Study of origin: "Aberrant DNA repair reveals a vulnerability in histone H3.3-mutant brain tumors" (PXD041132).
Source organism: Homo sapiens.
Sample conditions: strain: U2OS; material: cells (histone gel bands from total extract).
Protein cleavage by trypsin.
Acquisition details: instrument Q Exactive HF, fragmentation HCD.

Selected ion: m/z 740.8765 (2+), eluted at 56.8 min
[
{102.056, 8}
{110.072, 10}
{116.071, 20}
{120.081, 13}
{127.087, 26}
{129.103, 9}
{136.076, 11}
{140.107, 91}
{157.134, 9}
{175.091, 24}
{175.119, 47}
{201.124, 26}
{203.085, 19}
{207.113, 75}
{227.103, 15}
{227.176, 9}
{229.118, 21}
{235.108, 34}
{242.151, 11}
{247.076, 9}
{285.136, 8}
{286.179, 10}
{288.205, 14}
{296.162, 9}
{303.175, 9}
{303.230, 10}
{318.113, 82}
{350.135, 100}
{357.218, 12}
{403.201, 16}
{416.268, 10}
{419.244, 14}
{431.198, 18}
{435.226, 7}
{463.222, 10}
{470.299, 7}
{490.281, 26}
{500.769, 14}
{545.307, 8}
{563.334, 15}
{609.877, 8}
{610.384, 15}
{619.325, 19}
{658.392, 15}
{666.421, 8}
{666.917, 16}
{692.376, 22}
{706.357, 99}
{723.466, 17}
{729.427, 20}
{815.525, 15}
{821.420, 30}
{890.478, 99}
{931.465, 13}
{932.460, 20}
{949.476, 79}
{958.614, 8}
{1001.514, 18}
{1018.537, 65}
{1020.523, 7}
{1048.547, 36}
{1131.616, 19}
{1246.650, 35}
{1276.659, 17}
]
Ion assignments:
* 350.135 = b3
* 890.478 = y7
* 706.357 = y6
* 207.113 = a2
* 1018.537 = y8
* 175.119 = y1
* 1246.650 = y10
* 235.108 = b2
* 490.281 = y4
* 201.124 = internal DL-CO
* 175.091 = internal AM-CO
* 229.118 = internal DL
* 1131.616 = y9
* 619.325 = y5
* 203.085 = internal AM
* 1001.514 = y8-NH3
* 419.244 = y3
* 288.205 = y2
* 500.769 = y8-H2O 2+
* 120.081 = imm. F
* 242.151 = internal LQ
* 463.222 = b4
* 102.056 = imm. E
* 435.226 = a4
Sequence: SFDLQK(prop)SEAMLR
Probability correct: 0.90
PTMs: propionylation on K6
Theoretical neutral mass: 1479.7392 Da
Error: -0.5 ppm
Cleavages seen: 10 of 11
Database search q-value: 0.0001
Organism: Homo sapiens
Neutral mass: 1479.738 Da
Order not fixed by the main ion series: S1-F2